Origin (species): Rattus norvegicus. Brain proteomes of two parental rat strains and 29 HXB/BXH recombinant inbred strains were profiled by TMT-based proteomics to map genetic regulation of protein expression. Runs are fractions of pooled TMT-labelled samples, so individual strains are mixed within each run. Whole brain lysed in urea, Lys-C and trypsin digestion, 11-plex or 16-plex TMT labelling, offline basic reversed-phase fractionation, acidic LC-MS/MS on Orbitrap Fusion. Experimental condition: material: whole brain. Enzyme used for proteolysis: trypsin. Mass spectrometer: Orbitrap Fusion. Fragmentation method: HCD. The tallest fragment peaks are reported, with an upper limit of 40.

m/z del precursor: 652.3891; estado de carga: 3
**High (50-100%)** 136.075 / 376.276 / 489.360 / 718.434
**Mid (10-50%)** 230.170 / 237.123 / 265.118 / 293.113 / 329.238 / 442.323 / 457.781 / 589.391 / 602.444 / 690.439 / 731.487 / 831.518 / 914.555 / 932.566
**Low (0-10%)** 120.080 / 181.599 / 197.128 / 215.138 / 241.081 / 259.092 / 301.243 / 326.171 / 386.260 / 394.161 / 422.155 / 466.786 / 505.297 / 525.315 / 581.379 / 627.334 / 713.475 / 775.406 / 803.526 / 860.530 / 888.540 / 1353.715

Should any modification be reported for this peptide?
Yes: a TMT 6/10/11-plex tag on the N-terminus and a TMT 6/10/11-plex tag on K12.

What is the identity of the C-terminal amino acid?
Lysine, written K.

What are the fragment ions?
[(376.276, "y1"), (718.434, "b4"), (489.360, "y2"), (136.075, "imm(Y)"), (831.518, "b5"), (914.555, "b6-H2O"), (230.170, "cleaved tag"), (589.391, "b3"), (442.323, "b2"), (932.566, "b6"), (602.444, "y3"), (329.238, "b1"), (731.487, "y4"), (293.113, "int. YE"), (265.118, "int. TY"), (237.123, "int. TY-CO"), (690.439, "a4"), (259.092, "int. EE"), (860.530, "y5"), (197.128, "int. LT-H2O"), (301.243, "a1"), (120.080, "imm(F)"), (241.081, "int. EE-H2O"), (215.138, "int. LT"), (713.475, "y4-H2O"), (422.155, "int. YEE"), (1353.715, "b9"), (803.526, "a5"), (394.161, "int. TYE")]

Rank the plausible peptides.
(+229.16)-VIFELTYEELLK(+229.16)
Estimated probability: 0.99

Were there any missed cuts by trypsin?
Count: 0.

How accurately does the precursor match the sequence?
The mass error is +1.1 ppm, as the calculated m/z is 652.3884.

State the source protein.
Inter-alpha-trypsin inhibitor heavy chain H3 (Itih3, Q63416), residues 150 to 161.